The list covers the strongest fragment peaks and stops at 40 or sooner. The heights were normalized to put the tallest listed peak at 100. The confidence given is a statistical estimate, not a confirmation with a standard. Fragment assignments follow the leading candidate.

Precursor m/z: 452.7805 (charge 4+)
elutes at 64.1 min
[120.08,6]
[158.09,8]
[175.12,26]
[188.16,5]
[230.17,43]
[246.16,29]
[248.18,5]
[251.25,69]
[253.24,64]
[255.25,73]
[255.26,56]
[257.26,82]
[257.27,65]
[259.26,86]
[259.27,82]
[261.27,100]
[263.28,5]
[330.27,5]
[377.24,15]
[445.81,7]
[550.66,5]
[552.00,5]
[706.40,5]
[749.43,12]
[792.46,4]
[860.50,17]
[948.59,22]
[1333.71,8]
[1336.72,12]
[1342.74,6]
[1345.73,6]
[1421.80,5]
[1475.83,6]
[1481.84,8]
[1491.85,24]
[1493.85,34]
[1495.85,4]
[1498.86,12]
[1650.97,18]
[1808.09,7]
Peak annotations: 175.12 [y1], 246.16 [y2], 377.24 [b1], 948.59 [b4], 158.09 [y1-NH3], 120.08 [Imm-F], 230.17 [intact tag]
First choice: (tmt)-FVK(tmt)DK(tmt)QEAR - strong
PTMs: a TMT 6/10/11-plex tag on the N-terminus, a TMT 6/10/11-plex tag on K3 and a TMT 6/10/11-plex tag on K5 | Calculated monoisotopic mass: 1807.0925 Da | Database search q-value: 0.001 | Measured neutral mass: 1807.093 Da

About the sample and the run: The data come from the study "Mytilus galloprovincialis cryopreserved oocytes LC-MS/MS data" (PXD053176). Species: Mytilus galloprovincialis. Conditions of this sample: material: oocytes; multiplexed conditions: seawater control, DMSO 1.5 M, ethylene glycol 1.5 M, each cryoprotectant with flash freezing or monitored slow freezing; fraction: 7. Proteolysis was carried out with trypsin. The mass spectrometer was LTQ Orbitrap Elite.